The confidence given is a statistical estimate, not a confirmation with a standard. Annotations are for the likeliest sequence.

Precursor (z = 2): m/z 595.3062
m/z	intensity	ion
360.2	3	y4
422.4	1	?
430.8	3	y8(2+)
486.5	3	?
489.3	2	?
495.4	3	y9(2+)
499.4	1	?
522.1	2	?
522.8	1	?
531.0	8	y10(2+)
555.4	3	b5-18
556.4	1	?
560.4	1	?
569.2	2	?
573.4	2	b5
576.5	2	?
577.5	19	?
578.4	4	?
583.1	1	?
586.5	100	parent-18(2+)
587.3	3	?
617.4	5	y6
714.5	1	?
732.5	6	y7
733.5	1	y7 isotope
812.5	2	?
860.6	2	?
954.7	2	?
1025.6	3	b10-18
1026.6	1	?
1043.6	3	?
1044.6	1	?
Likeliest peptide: EAEKDKEAAAK 0.99
Modified residues: none
Formula: C49H84N14O20
Calculated mass: 1188.5986 Da
Error: -0.7 ppm
Intensity explained: 71%
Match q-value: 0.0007
Source protein: PTS system, fructose-specific IIC component (SAMN02745229_00588, A0A1M5TQ28)
Measured neutral mass: 1188.598 Da
Order taken from the database: K6-E7, A8-K11

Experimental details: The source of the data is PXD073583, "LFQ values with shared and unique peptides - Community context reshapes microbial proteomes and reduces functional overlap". Enzyme used for proteolysis: trypsin. The technique used to fragment the peptides was CID. Fragment tolerance: 0.5 m/z.